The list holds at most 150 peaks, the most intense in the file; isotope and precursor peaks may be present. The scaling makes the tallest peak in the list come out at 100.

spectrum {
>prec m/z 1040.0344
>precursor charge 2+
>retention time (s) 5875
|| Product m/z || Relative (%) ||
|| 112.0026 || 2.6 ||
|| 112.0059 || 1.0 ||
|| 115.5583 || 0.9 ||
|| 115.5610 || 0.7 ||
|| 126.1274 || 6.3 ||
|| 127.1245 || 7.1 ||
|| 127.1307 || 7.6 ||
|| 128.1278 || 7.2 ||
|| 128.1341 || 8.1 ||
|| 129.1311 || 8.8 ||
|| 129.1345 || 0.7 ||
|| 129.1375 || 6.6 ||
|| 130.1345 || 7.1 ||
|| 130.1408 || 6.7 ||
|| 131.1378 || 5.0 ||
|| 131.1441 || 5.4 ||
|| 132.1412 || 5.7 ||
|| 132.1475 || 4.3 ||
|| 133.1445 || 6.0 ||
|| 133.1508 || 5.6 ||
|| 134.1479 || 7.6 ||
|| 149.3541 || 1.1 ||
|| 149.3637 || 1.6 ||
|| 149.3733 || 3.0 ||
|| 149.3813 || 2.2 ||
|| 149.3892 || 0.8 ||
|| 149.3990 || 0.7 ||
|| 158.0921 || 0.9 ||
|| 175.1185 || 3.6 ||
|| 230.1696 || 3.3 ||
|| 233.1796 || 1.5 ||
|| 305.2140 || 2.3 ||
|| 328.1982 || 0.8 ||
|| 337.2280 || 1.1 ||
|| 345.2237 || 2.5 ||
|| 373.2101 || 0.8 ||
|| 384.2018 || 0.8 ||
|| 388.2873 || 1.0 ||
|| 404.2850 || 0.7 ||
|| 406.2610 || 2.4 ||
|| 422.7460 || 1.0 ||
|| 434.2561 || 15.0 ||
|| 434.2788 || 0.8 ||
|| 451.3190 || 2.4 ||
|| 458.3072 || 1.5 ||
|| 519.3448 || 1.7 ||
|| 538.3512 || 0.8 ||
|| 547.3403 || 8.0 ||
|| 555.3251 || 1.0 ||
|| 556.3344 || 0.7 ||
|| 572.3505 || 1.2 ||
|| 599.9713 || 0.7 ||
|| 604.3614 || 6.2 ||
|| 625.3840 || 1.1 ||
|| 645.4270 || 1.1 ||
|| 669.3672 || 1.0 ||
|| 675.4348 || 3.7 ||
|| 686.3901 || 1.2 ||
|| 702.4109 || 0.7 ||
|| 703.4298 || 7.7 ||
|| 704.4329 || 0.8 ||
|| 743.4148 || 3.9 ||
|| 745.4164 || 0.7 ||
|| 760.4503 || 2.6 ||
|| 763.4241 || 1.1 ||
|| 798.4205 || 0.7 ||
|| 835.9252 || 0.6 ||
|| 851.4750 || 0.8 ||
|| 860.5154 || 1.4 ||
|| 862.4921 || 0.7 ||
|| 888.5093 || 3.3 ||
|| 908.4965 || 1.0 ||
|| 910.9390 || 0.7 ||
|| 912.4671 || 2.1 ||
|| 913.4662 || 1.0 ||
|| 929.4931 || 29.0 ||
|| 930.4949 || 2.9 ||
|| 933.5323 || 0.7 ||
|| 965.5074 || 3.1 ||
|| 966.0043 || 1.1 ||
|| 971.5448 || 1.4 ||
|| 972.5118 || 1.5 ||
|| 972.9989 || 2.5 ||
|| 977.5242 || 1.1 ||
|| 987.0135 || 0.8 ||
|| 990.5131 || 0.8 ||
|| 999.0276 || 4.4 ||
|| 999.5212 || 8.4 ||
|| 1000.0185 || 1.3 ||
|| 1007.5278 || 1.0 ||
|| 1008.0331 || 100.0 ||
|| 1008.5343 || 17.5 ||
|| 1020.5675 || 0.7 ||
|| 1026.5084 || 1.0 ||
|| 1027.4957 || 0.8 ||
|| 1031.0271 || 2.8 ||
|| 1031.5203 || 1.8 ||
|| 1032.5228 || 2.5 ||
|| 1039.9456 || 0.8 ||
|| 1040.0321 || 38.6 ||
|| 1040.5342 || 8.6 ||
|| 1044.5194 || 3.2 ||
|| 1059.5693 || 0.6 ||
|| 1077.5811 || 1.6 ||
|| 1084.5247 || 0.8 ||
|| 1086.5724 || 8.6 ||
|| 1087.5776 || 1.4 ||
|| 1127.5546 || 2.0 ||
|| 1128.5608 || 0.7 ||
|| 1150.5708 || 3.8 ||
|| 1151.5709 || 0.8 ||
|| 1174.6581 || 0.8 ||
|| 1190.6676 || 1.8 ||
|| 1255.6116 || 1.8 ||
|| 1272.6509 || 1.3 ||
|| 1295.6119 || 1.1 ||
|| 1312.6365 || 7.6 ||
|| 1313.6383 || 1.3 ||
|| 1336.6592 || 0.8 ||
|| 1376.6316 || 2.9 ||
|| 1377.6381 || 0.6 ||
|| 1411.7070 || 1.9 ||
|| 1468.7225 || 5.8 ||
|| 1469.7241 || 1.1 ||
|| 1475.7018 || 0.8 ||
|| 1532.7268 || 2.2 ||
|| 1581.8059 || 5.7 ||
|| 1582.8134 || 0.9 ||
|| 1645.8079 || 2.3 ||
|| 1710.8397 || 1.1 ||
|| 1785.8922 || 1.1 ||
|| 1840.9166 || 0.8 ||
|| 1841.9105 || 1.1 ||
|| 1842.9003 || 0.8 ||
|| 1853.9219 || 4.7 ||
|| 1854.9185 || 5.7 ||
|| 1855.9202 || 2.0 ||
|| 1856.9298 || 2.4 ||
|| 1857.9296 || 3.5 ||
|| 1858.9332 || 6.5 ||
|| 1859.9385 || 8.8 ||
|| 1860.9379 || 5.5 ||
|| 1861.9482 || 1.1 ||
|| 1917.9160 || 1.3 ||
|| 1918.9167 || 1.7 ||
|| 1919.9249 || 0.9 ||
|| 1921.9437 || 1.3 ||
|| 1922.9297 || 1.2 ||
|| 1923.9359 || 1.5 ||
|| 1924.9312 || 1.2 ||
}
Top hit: [TMTpro]-ELGVGQM[Oxidation]DWGNNLGLR 99%
Calculated mass: 2078.0540 Da
Mass error: +0.1 ppm
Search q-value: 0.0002
Taxon: Homo sapiens
Precursor neutral mass: 2078.054 Da
Order not fixed by the main ion series: G14-L15
Explained peaks: 175.12 -> y1 | 345.22 -> y3 | 458.31 -> y4 | 572.35 -> y5 | 686.39 -> y6 | 743.41 -> y7 | 929.49 -> y8 | 1044.52 -> y9 | 1376.63 -> y12 | 1475.70 -> y13 | 1532.73 -> y14 | 1645.81 -> y15 | 434.26 -> b1 | 547.34 -> b2 | 604.36 -> b3 | 703.43 -> b4 | 760.45 -> b5 | 888.51 -> b6 | 1150.57 -> b8 | 1336.66 -> b9 | 158.09 -> y1-NH3 | 328.20 -> y3-NH3 | 555.33 -> y5-NH3 | 669.37 -> y6-NH3 | 912.47 -> y8-NH3 | 1026.51 -> y9-H2O | 1027.50 -> y9-NH3 | 1127.55 -> y10-CH4SO | 1255.61 -> y11-CH4SO | 1312.64 -> y12-CH4SO | 1411.71 -> y13-CH4SO | 1468.72 -> y14-CH4SO | 1581.81 -> y15-CH4SO | 971.54 -> b7-CH4SO | 1086.57 -> b8-CH4SO | 1272.65 -> b9-CH4SO | 406.26 -> a1 | 519.34 -> a2 | 675.43 -> a4 | 860.52 -> a6 | 1008.03 -> precursor-CH4SO++ | 1031.03 -> precursor-H2O++ | 1040.03 -> precursor++ | 305.21 -> intact tag | 126.13 -> reporter | 127.12 -> reporter | 127.13 -> reporter | 128.13 -> reporter | 128.13 -> reporter | 129.13 -> reporter | 129.13 -> reporter | 129.14 -> reporter | 130.13 -> reporter | 130.14 -> reporter | 131.14 -> reporter | 131.14 -> reporter | 132.14 -> reporter | 132.15 -> reporter | 133.14 -> reporter | 133.15 -> reporter | 134.15 -> reporter | 704.43 -> b4 isotope | 913.47 -> y8-NH3 isotope | 930.49 -> y8 isotope | 1008.53 -> precursor-CH4SO++ isotope | 1031.52 -> precursor-H2O++ isotope | 1040.53 -> precursor++ isotope | 1087.58 -> b8-CH4SO isotope | 1128.56 -> y10-CH4SO isotope | 1151.57 -> b8 isotope | 1313.64 -> y12-CH4SO isotope | 1377.64 -> y12 isotope | 1469.72 -> y14-CH4SO isotope | 1582.81 -> y15-CH4SO isotope

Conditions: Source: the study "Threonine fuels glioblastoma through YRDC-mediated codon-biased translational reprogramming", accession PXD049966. Origin (species): Homo sapiens. Conditions of this sample: strain: GSC456; material: glioblastoma stem cells; health: glioblastoma; fraction: 04. Peptides were generated by digestion with trypsin. Fragmentation by HCD; spectra measured on Orbitrap Fusion Lumos.